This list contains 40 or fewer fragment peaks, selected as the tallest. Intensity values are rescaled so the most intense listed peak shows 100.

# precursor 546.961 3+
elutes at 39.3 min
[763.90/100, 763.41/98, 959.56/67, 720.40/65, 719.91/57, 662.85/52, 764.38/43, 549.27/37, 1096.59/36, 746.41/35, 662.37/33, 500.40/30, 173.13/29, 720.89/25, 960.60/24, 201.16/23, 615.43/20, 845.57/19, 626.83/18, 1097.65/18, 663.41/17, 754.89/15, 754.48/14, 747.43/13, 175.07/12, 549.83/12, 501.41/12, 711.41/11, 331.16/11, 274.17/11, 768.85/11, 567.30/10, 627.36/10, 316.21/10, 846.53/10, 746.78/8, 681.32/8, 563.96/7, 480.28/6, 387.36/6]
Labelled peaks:
m/z 175.07: y1
m/z 274.17: y2
m/z 500.40: y4
m/z 615.43: y5
m/z 746.41: y6
m/z 845.57: y7
m/z 959.56: y8
m/z 1096.59: y9
m/z 549.27: y9^2+
m/z 662.85: y12^2+
m/z 719.91: y13^2+
m/z 763.41: y14^2+
m/z 201.16: b2
m/z 316.21: b3
m/z 754.48: y14-18^2+
m/z 173.13: a2
m/z 626.83: b12^2+ or y11^2+
m/z 501.41: y4 isotope
m/z 846.53: y7 isotope
m/z 960.60: y8 isotope
m/z 1097.65: y9 isotope
Ranked matches: {"LSDAGVHNVMDLIVR": "99%"}
Elemental formula: C70H119N21O22S | Monoisotopic mass: 1637.8559 Da | Protein match: DNA repair and recombination protein RadA (radA, A9A3M0) | Position in protein: 21-35 | Protein's organism: Nitrosopumilus maritimus | Precursor neutral mass: 1637.861 Da

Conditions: Sample organism: Nitrosopumilus maritimus SCM1. Recorded for this sample: strain: SCM1; material: whole cells; medium: trace metal clean medium with 1 mM ammonia. Peptides were generated by digestion with trypsin. MS used: Orbitrap Fusion. The fragment scans are low resolution (about ±0.5 m/z).